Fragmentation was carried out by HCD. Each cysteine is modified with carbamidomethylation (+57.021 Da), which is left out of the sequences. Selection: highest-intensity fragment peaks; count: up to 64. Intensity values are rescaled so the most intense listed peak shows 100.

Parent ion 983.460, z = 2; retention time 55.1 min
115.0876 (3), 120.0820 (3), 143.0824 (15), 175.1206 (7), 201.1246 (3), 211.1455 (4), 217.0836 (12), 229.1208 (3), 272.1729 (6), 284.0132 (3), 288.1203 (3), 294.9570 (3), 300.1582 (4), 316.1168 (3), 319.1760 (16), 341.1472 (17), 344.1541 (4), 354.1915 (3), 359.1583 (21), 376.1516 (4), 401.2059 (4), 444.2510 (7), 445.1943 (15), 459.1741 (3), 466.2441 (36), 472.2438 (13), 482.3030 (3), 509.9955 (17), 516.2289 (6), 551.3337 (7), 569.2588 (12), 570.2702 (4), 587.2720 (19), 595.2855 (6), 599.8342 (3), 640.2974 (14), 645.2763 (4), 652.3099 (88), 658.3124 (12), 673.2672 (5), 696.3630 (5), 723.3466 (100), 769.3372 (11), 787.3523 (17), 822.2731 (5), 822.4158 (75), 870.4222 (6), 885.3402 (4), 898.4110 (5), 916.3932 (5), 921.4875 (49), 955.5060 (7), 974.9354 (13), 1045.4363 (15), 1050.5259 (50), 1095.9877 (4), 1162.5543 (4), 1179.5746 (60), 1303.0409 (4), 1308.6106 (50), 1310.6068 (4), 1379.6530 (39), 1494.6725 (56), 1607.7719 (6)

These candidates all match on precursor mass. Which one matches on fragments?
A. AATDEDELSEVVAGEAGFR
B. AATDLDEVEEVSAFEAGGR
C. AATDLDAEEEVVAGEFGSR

C
Ion types: b and y; matched: 4 for A, 8 for B and 22 for C.

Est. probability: 0.99
Fragment matches: 115.09 (a2), 120.08 (immonium F), 143.08 (b2), 175.12 (y1), 201.12 (int. DL-CO), 217.08 (int. TD), 229.12 (int. DL), 288.12 (int. ATD), 300.16 (int. LDA), 316.12 (int. DAE), 319.18 (y3), 341.15 (b4-H2O), 359.16 (b4), 401.21 (int. ATDL), 444.25 (a5), 445.19 (int. TDLD), 459.17 (int. AEEE), 466.24 (y4), 472.24 (b5), 569.26 (b6-H2O), 587.27 (b6), 595.29 (y5), 640.30 (b7-H2O), 652.31 (y6), 658.31 (b7), 723.35 (y7), 769.34 (b8-H2O), 787.35 (b8), 822.42 (y8), 916.39 (b9), 921.49 (y9), 974.94 (p-NH3^2), 1045.44 (b10), 1050.53 (y10), 1162.55 (y11-NH3), 1179.57 (y11), 1308.61 (y12), 1379.65 (y13), 1494.67 (y14), 1607.77 (y15)